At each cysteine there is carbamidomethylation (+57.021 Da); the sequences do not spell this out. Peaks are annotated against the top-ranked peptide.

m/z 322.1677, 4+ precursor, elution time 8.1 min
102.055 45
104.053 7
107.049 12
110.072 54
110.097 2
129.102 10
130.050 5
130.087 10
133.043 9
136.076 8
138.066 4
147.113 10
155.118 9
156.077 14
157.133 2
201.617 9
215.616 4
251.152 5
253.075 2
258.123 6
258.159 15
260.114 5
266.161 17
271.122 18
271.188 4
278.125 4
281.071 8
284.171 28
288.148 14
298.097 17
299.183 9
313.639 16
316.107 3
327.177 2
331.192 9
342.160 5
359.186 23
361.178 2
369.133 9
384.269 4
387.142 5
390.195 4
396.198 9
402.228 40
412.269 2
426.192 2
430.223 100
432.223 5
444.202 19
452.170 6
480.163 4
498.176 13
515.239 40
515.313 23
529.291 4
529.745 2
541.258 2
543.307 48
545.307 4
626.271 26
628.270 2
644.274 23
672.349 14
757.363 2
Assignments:
  430.223 internal MRAA
  110.072 imm(H)
  102.055 imm(E)
  515.239 y4
  284.171 y2
  626.271 y5-H2O
  359.186 internal MRA
  444.202 y3
  266.161 y2-H2O
  313.639 y5-H2O²⁺
  498.176 internal EACH
  129.102 y1-H2O
  147.113 y1
  130.087 y1-NH3
  133.043 imm(C(cam))
  396.198 y10³⁺
  369.133 internal ACH
  299.183 internal RAA
  104.053 imm(M)
  258.123 y4²⁺
  529.291 b5
  426.192 y3-H2O
  412.269 internal RAAL
  757.363 y6
Assignment: VMRAALEACHK [0.99]
Modified residues: only the fixed ones
Molecular formula: C53H92N18O15S2
Mass error: -1.1 ppm
Intensity explained: 56%
Source protein: Alcohol dehydrogenase class-3 (ADH5, P11766)
Protein positions: 274-284
Protein's organism: Homo sapiens
Precursor neutral mass: 1284.642 Da
Residues the ladder does not order: M2-A5, L6-E7

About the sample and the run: This one is from Homo sapiens. Conditions of this sample: method: Q Exactive, LC-MS/MS. The digesting enzyme was trypsin. Ions fragmented via HCD.